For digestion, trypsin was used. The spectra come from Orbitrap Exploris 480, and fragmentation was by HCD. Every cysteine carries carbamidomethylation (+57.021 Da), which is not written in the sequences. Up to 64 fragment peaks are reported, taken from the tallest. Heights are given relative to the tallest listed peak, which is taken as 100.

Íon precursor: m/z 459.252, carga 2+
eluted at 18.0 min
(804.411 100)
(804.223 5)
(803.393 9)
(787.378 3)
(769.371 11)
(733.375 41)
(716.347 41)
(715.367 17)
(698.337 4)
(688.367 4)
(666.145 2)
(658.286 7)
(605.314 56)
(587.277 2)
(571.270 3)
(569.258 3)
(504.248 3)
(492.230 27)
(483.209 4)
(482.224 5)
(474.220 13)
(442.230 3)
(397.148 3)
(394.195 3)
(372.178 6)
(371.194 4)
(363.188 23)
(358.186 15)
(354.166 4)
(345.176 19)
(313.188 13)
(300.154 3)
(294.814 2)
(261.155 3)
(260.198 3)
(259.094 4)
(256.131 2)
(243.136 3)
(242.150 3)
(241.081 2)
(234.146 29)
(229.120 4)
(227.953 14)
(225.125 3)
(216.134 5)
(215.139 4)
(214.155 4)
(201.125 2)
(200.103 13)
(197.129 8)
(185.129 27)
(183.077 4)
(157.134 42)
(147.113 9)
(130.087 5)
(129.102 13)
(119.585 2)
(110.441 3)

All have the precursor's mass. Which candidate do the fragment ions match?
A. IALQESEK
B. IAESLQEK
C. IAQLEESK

IAQLEESK, candidate C.

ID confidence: secure
Marked peaks: [(147.113, "y1"), (234.146, "y2"), (363.188, "y3"), (492.230, "y4"), (605.314, "y5"), (733.375, "y6"), (804.411, "y7"), (185.129, "b2"), (313.188, "b3"), (129.102, "y1-H2O"), (130.087, "y1-NH3"), (216.134, "y2-H2O"), (345.176, "y3-H2O"), (474.220, "y4-H2O"), (715.367, "y6-H2O"), (716.347, "y6-NH3"), (358.186, "y6-H2O 2+"), (787.378, "y7-NH3"), (394.195, "y7-NH3 2+"), (157.134, "a2"), (200.103, "internal-AQ"), (214.155, "internal-QL-CO"), (215.139, "internal-LE-CO"), (225.125, "internal-LE-H2O"), (241.081, "internal-EE-H2O"), (242.150, "internal-QL"), (243.136, "internal-LE"), (259.094, "internal-EE"), (354.166, "internal-LEE-H2O"), (371.194, "internal-QLE"), (372.178, "internal-LEE"), (442.230, "internal-AQLE")]